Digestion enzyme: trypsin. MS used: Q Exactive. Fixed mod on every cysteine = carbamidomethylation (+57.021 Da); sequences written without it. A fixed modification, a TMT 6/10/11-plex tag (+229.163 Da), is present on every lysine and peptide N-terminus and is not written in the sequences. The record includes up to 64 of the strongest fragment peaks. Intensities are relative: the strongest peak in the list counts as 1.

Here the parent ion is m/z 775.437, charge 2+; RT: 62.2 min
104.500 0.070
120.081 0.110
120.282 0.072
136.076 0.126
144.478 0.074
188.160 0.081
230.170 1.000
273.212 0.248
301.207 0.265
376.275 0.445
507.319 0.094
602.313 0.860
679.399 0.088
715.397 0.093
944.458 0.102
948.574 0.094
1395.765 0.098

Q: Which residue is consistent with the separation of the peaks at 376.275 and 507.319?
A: Gap 131.044: methionine (M), residue mass 131.040.

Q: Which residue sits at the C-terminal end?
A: Lysine, symbol K.

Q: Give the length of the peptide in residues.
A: 10 residues in total.

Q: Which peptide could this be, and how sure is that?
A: AWDIGVATMK
Match confidence: very high, 99%

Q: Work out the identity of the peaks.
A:
m/z 230.170: intact tag
m/z 273.212: a(1)
m/z 301.207: b(1)
m/z 376.275: y(1)
m/z 507.319: y(2)
m/z 602.313: b(3)
m/z 679.399: y(4)
m/z 715.397: b(4)
m/z 948.574: y(7)

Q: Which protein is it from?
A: peptidylprolyl isomerase (fkbp4, F8W2D1), residues 84 to 93.

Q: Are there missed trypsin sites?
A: None were missed.